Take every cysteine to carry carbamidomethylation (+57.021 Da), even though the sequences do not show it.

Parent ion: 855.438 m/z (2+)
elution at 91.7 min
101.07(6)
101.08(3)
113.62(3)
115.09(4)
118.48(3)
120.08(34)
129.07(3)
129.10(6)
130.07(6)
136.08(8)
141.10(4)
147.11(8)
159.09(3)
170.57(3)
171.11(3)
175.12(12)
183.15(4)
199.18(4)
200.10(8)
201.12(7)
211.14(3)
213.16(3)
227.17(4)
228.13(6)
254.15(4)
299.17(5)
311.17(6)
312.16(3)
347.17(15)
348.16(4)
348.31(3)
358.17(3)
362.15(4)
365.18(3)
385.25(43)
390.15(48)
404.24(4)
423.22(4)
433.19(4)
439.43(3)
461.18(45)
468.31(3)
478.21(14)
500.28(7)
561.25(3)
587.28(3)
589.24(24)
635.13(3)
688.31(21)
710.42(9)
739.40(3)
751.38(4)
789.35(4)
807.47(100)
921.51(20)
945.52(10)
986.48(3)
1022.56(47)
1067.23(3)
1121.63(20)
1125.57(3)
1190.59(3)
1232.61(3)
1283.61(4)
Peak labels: imm. Q at 101.07, imm. F at 120.08, y1 at 175.12, PI-CO internal at 183.15, AQ internal at 200.10, VT internal at 201.12, PI internal at 211.14, QV internal at 228.13, AQV internal at 299.17, FAQ internal at 347.17, a3 at 362.15, y3 at 385.25, b3 at 390.15, y7++ at 404.24, PPID internal at 423.22, a4 at 433.19, b4 at 461.18, MFAQ internal at 478.21, y4 at 500.28, a5 at 561.25, b5 at 589.24, b6 at 688.31, y6 at 710.42, y7 at 807.47, y8 at 921.51, y9 at 1022.56, y10 at 1121.63
Best match: [Gln->pyro-Glu]-QMFAQVTNPPIDPIR (confidence 99%)
PTMs: cyclisation to pyroglutamate on the N-terminus
Theoretical neutral mass: 1708.8607 Da
Bonds covered: 10 of 14
Precursor neutral mass: 1708.861 Da

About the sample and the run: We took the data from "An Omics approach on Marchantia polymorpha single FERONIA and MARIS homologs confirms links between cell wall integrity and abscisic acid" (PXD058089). Organism: Marchantia polymorpha. Sample conditions: run type: fraction series; material: thallus with rhizoids; pooled conditions: Tak-1, Tak-2, Mpfer-1, Mpmri-1; extract: strong cation exchange fractionation; fraction: SCX fraction 6. The protein sample was treated with trypsin for digestion. Note that the data were acquired on Q Exactive Plus with HCD fragmentation.